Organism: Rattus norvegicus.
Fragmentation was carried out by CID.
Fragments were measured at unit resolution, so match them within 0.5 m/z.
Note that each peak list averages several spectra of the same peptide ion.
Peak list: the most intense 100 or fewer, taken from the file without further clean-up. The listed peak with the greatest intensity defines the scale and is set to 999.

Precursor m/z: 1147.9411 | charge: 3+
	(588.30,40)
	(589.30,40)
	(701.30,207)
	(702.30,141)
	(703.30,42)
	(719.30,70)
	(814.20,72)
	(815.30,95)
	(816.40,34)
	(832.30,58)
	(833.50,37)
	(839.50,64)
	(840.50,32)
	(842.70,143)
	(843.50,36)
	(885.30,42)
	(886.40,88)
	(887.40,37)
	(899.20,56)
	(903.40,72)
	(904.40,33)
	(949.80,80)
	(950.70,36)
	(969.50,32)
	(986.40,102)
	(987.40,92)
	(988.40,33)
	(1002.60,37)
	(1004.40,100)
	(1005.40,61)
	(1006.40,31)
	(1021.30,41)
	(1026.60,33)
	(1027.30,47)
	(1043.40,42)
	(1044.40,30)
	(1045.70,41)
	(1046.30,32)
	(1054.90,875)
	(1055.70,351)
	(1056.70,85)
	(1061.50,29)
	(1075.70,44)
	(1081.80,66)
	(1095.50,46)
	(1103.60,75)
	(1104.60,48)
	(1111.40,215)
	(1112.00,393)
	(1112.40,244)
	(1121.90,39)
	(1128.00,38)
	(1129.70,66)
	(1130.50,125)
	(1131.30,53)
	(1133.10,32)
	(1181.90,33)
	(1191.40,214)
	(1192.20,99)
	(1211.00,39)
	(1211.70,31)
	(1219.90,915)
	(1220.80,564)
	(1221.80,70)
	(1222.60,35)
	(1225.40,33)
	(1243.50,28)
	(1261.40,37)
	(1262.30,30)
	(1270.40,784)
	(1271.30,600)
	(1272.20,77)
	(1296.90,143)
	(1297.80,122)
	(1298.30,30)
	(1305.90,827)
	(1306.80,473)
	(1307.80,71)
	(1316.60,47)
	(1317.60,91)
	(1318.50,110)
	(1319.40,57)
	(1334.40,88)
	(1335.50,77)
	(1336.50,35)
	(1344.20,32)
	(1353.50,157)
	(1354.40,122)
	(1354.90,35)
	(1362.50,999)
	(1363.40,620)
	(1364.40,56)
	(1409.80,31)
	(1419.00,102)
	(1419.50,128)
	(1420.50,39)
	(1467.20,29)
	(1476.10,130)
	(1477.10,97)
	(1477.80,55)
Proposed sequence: EAYQNILATGC[Carbamidomethyl]IPLTLGGDHTITYPILQAVAK (0.99)
Elemental formula: C155H249N39O47S; Theoretical neutral mass: 3440.8014 Da; Cleavages seen: 14 of 31; Protein match: Guanidino acid hydrolase, mitochondrial (Agmat, Q0D2L3); Position in protein: 144-175; Protein's organism: Rattus norvegicus; Residues the ladder does not order: E1-Q4, P13-L14, T15-L16, G17-I22, P25-K32
Peak labels: [(839.50, "y8"), (1002.60, "y9"), (1103.60, "y10"), (842.70, "y16++"), (949.80, "y18++"), (1054.90, "y20++"), (1111.40, "y21++"), (1191.40, "y22++"), (1219.90, "y23++"), (1270.40, "y24++"), (1305.90, "y25++"), (1362.50, "y26++"), (1419.00, "y27++"), (1476.10, "y28++"), (719.30, "b6"), (832.30, "b7"), (903.40, "b8"), (1004.40, "b9"), (1061.50, "b10"), (1334.40, "b12"), (1296.90, "y25-H2O++"), (701.30, "b6-H2O"), (815.30, "b7-NH3"), (886.40, "b8-NH3"), (986.40, "b9-H2O"), (1317.60, "y12 or b12-NH3"), (816.40, "b7-NH3 isotope"), (840.50, "y8 isotope"), (887.40, "b8-NH3 isotope"), (904.40, "b8 isotope"), (1005.40, "b9 isotope"), (1104.60, "y10 isotope"), (1335.50, "b12 isotope")]